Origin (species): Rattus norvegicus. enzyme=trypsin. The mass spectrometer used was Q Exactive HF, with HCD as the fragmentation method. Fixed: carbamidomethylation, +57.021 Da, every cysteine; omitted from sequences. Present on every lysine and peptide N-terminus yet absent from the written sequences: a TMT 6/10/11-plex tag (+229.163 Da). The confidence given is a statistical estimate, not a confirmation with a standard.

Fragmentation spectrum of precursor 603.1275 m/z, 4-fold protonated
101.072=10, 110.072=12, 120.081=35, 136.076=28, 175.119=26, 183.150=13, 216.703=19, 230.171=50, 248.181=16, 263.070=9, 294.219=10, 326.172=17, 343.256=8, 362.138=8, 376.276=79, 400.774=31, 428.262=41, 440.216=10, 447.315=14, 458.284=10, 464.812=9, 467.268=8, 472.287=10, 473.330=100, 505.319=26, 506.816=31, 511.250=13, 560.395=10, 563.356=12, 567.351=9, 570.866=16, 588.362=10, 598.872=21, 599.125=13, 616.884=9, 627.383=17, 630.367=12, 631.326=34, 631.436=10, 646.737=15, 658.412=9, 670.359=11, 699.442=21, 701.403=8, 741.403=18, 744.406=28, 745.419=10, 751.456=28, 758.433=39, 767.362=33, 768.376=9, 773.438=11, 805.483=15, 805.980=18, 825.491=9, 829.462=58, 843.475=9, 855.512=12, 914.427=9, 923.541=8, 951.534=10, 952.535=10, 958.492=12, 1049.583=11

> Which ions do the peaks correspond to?
mz,ion
175.119,y1
472.287,y4
464.812,y6(2+)
699.442,y10(2+)
805.483,y12(2+)
294.219,b1(2+)
400.774,b3(2+)
506.816,b5(2+)
563.356,b6(2+)
627.383,b7(2+)
646.737,b11(3+)
598.872,p-NH3(4+)
101.072,imm. Q
230.171,intact tag
599.125,p-NH3(4+) M+1
805.980,y12(2+) M+1

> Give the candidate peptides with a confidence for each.
1. KVNPDLQVEVKPSIR, probability 99%

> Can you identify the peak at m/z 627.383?
At m/z 627.383: b7(2+), corresponding to the first 7 residues (KVNPDLQ), charge 2+.

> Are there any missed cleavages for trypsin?
Total missed: 1 (after K1).

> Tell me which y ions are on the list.
y1, y4, y6, y10 and y12.

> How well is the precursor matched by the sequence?
We calculate m/z 603.1254, so the error is +3.5 ppm.